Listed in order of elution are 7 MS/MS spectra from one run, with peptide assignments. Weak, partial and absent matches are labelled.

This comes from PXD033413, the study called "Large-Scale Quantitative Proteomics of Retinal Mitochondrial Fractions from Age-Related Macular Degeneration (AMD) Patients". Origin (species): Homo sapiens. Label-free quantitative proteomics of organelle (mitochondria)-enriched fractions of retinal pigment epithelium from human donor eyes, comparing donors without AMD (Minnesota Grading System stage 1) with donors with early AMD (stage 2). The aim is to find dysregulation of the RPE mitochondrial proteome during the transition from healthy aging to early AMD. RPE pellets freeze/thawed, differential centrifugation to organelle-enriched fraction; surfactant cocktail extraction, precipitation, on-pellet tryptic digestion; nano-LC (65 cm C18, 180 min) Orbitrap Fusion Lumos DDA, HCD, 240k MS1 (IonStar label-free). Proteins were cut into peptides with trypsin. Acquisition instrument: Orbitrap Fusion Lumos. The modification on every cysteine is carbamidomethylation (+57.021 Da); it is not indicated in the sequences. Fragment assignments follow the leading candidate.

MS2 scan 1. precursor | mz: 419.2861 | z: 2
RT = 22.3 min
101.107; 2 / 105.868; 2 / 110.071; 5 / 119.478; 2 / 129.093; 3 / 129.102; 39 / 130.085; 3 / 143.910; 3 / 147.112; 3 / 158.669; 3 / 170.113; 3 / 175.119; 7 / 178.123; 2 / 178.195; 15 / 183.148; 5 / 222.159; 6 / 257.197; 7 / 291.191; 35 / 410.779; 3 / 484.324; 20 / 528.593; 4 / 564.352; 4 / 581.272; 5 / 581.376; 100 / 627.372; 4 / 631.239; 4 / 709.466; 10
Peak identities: 175.119 y1, 484.324 y4, 581.376 y5, 291.191 y5²⁺, 709.466 y6, 257.197 b2, 564.352 y5-NH3, 101.107 a1
Best match: KKPPVIR
Est. probability: 99%
Runners-up: none in contention
Taxon: Homo sapiens

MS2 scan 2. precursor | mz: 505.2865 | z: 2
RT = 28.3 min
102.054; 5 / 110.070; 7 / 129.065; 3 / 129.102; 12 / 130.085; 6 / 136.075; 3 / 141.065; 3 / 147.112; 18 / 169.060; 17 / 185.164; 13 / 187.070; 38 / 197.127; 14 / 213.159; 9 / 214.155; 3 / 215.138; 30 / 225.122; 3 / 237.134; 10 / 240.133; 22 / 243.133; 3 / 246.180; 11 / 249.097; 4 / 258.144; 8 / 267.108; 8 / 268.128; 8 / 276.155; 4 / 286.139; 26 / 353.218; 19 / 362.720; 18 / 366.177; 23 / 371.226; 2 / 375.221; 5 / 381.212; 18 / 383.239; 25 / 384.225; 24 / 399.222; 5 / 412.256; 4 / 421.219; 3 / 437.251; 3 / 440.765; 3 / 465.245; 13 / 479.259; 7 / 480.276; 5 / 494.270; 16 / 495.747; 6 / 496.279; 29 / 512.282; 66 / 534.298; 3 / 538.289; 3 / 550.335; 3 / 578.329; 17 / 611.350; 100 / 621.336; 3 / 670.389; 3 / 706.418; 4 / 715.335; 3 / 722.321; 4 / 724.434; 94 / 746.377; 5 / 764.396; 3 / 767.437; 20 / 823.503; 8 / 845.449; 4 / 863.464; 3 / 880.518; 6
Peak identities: 147.112 y1, 246.180 y2, 383.239 y3, 512.282 y4, 611.350 y5, 724.434 y6, 362.720 y6²⁺, 823.503 y7, 412.256 y7²⁺, 880.518 y8, 440.765 y8²⁺, 187.070 b2, 286.139 b3, 399.222 b4, 764.396 b7, 863.464 b8, 129.102 y1-H2O, 130.085 y1-NH3, 494.270 y4-H2O, 706.418 y6-H2O, 169.060 b2-H2O, 268.128 b3-H2O, 381.212 b4-H2O, 480.276 b5-H2O, 746.377 b7-H2O, 845.449 b8-H2O, 102.054 a1, 258.144 a3, 371.226 a4, 496.279 prec-H2O²⁺, 185.164 int(VL-CO), 213.159 int(VL), 237.134 int(HV), 249.097 int(EH-H2O), 267.108 int(EH), 366.177 int(VEH), 465.245 int(VEHV), 479.259 int(LVEH), 110.070 imm(H)
Best match: EGVLVEHVK
Est. probability: 99%
Runners-up: none in contention
Taxon: Homo sapiens

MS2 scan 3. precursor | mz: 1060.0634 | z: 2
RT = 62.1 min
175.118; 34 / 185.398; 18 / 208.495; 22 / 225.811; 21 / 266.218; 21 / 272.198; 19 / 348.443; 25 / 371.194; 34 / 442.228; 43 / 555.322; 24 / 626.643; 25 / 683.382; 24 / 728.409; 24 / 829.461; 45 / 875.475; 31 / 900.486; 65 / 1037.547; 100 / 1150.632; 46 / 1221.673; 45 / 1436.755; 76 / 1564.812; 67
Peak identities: 175.118 y1, 728.409 y6, 829.461 y7, 900.486 y8, 1037.547 y9, 1150.632 y10, 1221.673 y11, 1436.755 y13, 1564.812 y14, 371.194 b4, 442.228 b5, 555.322 b6, 683.382 b7
Best match: AAVEALQSQALHATSQQPLR
Est. probability: 99%
Runners-up: none in contention
Taxon: Homo sapiens

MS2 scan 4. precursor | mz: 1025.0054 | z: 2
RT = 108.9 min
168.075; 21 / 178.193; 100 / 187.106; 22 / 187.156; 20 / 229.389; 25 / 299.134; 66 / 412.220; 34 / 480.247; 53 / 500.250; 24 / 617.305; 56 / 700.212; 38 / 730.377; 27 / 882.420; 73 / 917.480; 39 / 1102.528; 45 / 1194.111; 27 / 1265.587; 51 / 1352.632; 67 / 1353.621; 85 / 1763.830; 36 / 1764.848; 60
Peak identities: 480.247 y4, 617.305 y5, 730.377 y6, 1102.528 y9, 1265.587 y10, 1352.632 y11, 1763.830 y15, 882.420 y15²⁺, 187.106 b2, 299.134 int(PSN), 412.220 int(PSNL), 1764.848 y15 13C
Best match: VSVPSNLSYGEWLHGFEK
Est. probability: 90%
Runners-up: none in contention
Taxon: Homo sapiens

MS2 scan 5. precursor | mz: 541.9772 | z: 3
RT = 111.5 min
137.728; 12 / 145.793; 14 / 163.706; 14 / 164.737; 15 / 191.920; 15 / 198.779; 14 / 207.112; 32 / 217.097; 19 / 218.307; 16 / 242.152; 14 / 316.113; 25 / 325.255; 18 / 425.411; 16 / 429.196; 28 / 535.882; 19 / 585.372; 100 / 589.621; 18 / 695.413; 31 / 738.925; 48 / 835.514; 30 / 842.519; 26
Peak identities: 585.372 y5, 835.514 y7, 695.413 y12²⁺, 738.925 y13²⁺, 217.097 b2-H2O, 207.112 a2, 242.152 int(IQ)
Best match: FSAELIQHIPLSLR
Est. probability: 90%
Runners-up: none in contention
Taxon: Homo sapiens

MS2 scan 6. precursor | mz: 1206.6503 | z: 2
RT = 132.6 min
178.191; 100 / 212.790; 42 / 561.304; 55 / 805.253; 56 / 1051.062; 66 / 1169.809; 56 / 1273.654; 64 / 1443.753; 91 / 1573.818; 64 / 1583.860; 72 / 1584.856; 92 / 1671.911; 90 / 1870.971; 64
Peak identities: 561.304 y5, 1273.654 y11, 1443.753 y13, 1671.911 y15, 1870.971 y18
Best match: ILISDAGAVEGITQQEILGVETR
Est. probability: 60%
Runners-up: none in contention

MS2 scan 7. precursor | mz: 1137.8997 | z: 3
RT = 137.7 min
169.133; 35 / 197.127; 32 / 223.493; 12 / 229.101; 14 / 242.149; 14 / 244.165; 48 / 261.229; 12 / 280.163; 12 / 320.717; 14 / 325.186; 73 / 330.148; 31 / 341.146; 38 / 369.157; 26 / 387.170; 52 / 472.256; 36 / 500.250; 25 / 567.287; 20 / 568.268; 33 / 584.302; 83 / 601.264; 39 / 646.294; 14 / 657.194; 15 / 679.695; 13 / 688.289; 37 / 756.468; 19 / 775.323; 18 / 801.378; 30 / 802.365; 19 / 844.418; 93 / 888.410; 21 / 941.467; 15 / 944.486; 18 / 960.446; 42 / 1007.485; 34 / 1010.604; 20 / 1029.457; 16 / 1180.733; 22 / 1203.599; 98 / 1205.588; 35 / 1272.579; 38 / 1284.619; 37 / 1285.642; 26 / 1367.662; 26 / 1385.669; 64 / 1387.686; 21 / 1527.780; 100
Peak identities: 244.165 y2, 584.302 y5, 844.418 y7, 1007.485 y8, 1203.599 y10, 1527.780 y13, 1272.579 b11, 1385.669 b12, 567.287 b5-H2O, 568.268 b5-NH3, 1367.662 b12-H2O, 169.133 int(PV-CO), 197.127 int(PV), 229.101 int(PM), 242.149 int(QL), 325.186 int(PVQ), 330.148 int(PMT), 341.146 int(PQD), 387.170 int(PMTG), 500.250 int(PMTGI), 601.264 int(PYPQD), 688.289 int(PFEGQE)
Best match: QQLQSPFEGQEIPMTGIPVQPVYPYPQDPK
Est. probability: 90%
Runners-up: none in contention
Taxon: Homo sapiens